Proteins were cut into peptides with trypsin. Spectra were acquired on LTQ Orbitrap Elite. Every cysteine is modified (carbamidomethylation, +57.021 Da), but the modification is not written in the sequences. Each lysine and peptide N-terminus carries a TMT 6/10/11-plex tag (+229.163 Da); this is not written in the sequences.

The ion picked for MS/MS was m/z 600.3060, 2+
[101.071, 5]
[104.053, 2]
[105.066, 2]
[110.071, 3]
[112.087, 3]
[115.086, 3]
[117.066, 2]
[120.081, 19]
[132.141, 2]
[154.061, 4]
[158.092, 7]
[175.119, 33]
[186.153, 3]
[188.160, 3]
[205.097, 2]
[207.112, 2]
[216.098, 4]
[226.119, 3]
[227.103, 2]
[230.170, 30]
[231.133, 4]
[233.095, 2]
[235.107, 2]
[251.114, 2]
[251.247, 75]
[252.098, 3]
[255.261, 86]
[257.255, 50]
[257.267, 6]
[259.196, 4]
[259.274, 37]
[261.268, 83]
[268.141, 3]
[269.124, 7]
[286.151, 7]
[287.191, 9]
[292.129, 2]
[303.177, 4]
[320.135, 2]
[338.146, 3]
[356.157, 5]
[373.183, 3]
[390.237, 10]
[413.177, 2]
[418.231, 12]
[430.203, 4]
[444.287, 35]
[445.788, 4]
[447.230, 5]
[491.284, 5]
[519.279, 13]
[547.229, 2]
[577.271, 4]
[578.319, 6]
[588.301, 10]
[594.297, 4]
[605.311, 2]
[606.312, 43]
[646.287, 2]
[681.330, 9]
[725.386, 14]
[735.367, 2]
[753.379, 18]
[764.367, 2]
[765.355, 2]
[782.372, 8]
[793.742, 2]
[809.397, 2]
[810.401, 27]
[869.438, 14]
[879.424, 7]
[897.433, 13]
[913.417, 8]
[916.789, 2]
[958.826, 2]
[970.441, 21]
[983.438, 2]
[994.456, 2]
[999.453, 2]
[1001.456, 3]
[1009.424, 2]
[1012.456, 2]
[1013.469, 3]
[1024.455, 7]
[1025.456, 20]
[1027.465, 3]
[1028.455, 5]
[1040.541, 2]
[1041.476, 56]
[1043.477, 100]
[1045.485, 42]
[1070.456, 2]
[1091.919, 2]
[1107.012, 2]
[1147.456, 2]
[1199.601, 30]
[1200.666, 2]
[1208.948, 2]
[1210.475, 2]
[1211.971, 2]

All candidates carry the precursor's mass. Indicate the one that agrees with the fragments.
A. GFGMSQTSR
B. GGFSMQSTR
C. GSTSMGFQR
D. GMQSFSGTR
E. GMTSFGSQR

E fits best. b and y ions with a match: 4 for A, 5 for B, 5 for C, 5 for D and 14 for E.

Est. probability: 99%
Peaks accounted for:
| m/z | ion |
|---|---|
| 606.312 | b4 |
| 175.119 | y1 |
| 230.170 | cleaved tag |
| 1199.601 | precursor |
| 810.401 | b6 |
| 120.081 | Imm-F |
| 753.379 | b5 |
| 869.438 | a7 |
| 725.386 | a5 |
| 519.279 | b3 |
| 897.433 | b7 |
| 418.231 | b2 |
| 390.237 | a2 |
| 588.301 | b4-H2O |
| 287.191 | b1 |
| 681.330 | y6 |
| 782.372 | y7 |
| 913.417 | y8 |
| 286.151 | y2-NH3 |
| 158.092 | y1-NH3 |
| 879.424 | b7-H2O |
| 578.319 | a4 |
| 447.230 | y4 |
| 491.284 | a3 |
| 101.071 | Imm-Q |
| 303.177 | y2 |
| 430.203 | y4-NH3 |
| 594.297 | y5 |
| 577.271 | y5-NH3 |
| 259.196 | a1 |
| 112.087 | Imm-R-NH3 |
| 373.183 | y3-NH3 |
| 292.129 | internal SFG |
| 765.355 | y7-NH3 |
| 735.367 | b5-H2O |
| 764.367 | y7-H2O |
| 104.053 | Imm-M |